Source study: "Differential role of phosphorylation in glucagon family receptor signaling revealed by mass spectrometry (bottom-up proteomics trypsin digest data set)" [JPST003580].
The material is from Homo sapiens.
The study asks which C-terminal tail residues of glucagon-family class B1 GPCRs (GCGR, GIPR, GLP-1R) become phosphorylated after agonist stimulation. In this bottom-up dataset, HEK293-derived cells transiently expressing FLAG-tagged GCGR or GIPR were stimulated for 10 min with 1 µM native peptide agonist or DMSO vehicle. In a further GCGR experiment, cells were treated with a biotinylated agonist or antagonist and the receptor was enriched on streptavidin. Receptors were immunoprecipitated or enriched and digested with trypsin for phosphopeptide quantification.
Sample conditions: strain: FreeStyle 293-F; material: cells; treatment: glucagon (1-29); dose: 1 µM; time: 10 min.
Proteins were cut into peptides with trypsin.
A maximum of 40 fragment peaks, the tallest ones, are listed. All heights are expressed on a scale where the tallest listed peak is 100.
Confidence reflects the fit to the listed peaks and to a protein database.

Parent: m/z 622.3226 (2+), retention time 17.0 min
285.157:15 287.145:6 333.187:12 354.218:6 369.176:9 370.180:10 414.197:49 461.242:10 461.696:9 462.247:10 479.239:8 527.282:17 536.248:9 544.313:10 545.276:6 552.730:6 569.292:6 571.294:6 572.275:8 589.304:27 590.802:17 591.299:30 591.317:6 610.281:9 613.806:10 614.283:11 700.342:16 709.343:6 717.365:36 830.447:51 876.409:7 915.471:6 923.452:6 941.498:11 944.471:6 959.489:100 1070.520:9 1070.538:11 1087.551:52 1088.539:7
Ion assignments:
mz,ion
333.187,y3
461.242,y4
589.304,y5
717.365,y6
830.447,y7
959.489,y8
1087.551,y9
285.157,b2
414.197,b3
527.282,b4
571.294,y5-H2O
572.275,y5-NH3
700.342,y6-NH3
1070.520,y9-NH3
613.806,precursor-NH3++
Hits:
1. (+57.02)-VQELQQQSAR, 90%
PTMs: carbamidomethylation on the N-terminus
Molecular formula: C50H86N18O19
Theoretical neutral mass: 1242.6317 Da
Bonds covered: 7 of 9
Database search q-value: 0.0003